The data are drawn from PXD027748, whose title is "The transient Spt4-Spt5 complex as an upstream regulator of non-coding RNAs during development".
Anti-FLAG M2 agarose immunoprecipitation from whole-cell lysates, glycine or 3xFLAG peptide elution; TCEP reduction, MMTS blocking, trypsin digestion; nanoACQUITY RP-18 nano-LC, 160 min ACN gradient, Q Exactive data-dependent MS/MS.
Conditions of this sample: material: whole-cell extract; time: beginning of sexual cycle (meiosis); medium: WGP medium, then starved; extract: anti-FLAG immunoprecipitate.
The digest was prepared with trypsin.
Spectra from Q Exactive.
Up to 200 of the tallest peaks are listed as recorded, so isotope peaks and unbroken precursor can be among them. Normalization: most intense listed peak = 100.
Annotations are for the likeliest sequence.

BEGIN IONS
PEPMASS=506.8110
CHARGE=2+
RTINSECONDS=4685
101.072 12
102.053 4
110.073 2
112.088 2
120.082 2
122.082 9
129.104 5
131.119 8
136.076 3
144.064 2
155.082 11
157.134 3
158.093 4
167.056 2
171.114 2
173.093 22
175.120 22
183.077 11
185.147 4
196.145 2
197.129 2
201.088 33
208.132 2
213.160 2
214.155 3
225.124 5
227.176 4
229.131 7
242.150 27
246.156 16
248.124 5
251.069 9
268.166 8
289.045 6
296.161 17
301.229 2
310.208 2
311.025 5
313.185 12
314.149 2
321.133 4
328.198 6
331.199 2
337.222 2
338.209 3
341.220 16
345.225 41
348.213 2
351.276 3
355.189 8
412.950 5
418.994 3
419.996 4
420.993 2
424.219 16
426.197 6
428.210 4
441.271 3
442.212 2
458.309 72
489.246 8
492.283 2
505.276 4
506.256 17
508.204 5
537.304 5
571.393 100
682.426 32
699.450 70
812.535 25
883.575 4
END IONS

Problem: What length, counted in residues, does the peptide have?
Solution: The peptide is 9 residues long.

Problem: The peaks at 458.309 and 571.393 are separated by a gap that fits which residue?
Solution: A residue mass of 113.084, that of leucine or isoleucine (L/I), matches the observed gap of 113.084.

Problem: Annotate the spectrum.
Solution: 101.072 -> imm(Q), 112.088 -> imm(R-NH3), 158.093 -> y1-NH3, 171.114 -> internal VA, 173.093 -> a2, 175.120 -> y1, 183.077 -> b2-H2O, 201.088 -> b2, 213.160 -> internal IV, 214.155 -> internal LQ-CO, 227.176 -> internal LI, 229.131 -> y2-NH3, 242.150 -> internal LQ, 246.156 -> y2, 296.161 -> b3-H2O, 313.185 -> internal ALQ, 328.198 -> y3-NH3, 345.225 -> y3, 424.219 -> b4-H2O, 458.309 -> y4, 537.304 -> b5-H2O, 571.393 -> y5, 682.426 -> y6-NH3, 699.450 -> y6, 812.535 -> y7, 883.575 -> y8

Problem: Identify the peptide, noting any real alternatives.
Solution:
- EALQLIVAR, 99%